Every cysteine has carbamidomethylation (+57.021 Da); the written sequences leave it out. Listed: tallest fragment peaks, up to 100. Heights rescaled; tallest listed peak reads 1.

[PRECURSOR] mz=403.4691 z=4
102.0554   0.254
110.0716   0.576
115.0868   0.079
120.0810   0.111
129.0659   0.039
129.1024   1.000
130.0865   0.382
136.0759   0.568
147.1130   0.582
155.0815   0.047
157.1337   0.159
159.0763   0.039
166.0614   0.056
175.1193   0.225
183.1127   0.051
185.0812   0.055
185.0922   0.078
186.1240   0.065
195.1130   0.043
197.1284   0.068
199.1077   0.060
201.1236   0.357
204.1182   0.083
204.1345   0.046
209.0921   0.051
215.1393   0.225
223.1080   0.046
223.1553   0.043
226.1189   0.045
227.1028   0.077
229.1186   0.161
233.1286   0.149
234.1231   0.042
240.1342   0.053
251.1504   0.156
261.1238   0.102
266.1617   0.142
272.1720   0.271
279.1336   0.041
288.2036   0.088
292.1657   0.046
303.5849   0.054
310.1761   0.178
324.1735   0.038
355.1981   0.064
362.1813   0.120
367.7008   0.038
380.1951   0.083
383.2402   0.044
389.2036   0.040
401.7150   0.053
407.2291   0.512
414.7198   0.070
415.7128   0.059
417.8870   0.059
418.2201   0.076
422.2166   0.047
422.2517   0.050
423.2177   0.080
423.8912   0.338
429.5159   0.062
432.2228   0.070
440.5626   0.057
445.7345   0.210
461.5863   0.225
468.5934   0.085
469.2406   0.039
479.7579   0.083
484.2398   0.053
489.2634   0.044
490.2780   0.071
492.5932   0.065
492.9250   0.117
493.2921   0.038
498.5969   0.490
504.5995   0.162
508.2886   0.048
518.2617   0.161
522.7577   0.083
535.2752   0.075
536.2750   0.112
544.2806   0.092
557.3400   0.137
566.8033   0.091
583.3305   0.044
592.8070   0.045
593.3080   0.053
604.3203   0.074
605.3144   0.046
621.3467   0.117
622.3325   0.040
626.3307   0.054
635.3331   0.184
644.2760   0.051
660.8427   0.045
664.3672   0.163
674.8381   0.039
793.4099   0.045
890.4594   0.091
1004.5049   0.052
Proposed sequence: VELHKNPEKEPYK
Probability: 99%
Modifications: none; Elemental formula: C73H115N19O22; Theoretical neutral mass: 1609.8464 Da; Matched intensity: 63%; Backbone bonds with an ion: 12 of 12; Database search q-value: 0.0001; From protein: KIF-binding protein (Kifbp, Q6ZPU9); Protein positions: 22-34; Stretches of unproven order: none
Annotated peaks:
- y_1+, 147.1130
- y_2+, 310.1761
- y_3+, 407.2291
- y_3++, 204.1182
- y_4+, 536.2750
- y_5+, 664.3672
- y_6+, 793.4099
- y_7+, 890.4594
- y_7++, 445.7345
- y_8+, 1004.5049
- y_9++, 566.8033
- y_10++, 635.3331
- y_10+++, 423.8912
- y_11+++, 461.5863
- y_12+++, 504.5995
- b_2+, 229.1186
- b_4++, 240.1342
- y_1-H2O+, 129.1024
- y_1-NH3+, 130.0865
- y_2-H2O+, 292.1657
- y_4-H2O+, 518.2617
- y_5-NH3++, 324.1735
- y_10-H2O++, 626.3307
- a_2+, 201.1236
- internal PE-CO, 199.1077
- internal PE-H2O, 209.0921
- internal LH-CO, 223.1553
- internal PE, 227.1028
- internal PY-CO, 233.1286
- internal LH, 251.1504
- internal PY, 261.1238
- internal HK, 266.1617
- internal PEK, 355.1981
- internal ELH-H2O, 362.1813
- internal ELH, 380.1951
- internal KNPE, 469.2406
- internal PEKE, 484.2398
- internal LHKN, 493.2921
- internal ELHK, 508.2886
- imm(E), 102.0554
- imm(H), 110.0716
- imm(Y), 136.0759

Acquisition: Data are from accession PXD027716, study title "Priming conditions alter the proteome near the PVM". Organism(s): Mus musculus. Recorded for this sample: strain: T. gondii ME49 expressing GFP and luciferase; material: bone marrow-derived dendritic cells; treatment: Toxoplasma gondii infection; time: 2 h post-infection. The protein sample was treated with trypsin for digestion. Instrument: Q Exactive HF; fragmentation: HCD.